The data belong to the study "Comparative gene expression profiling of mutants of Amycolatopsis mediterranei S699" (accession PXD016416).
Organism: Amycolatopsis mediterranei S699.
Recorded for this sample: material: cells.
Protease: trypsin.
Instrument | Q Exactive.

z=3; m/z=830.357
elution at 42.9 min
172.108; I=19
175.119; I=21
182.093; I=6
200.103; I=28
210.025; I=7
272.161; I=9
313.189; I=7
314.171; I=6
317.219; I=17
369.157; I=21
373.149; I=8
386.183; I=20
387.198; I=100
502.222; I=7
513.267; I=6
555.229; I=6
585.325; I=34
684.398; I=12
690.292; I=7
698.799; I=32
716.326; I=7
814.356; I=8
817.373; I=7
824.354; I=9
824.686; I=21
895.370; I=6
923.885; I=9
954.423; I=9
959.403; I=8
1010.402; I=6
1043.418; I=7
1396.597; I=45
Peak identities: 172.108: a2 | 175.119: y1 | 182.093: b2-H2O | 200.103: b2 | 369.157: b3-NH3 | 373.149: int(WAD) | 386.183: b3 | 387.198: y3 | 502.222: y4 | 555.229: b5-NH3 | 690.292: y12-NH3²⁺ | 698.799: y12²⁺ | 716.326: y6 | 817.373: y7 | 824.354: p-H2O³⁺ | 824.686: p-NH3³⁺ | 895.370: y15²⁺ | 923.885: y16²⁺ | 954.423: y8 | 959.403: y17²⁺ | 1043.418: b19-NH3²⁺ | 1396.597: y12
Proposed peptide: QAWADAGYTEPTDEHTDVDPDR, probability 99%
Mods: none; Molecular formula: C105H149N29O42; Theoretical neutral mass: 2488.0415 Da; Share of listed intensity explained: 78%; Source protein: 3-oxoacyl-(Acyl carrier protein) synthase II (RAM_10670, A0A9R0NTZ9); Protein positions: 85-106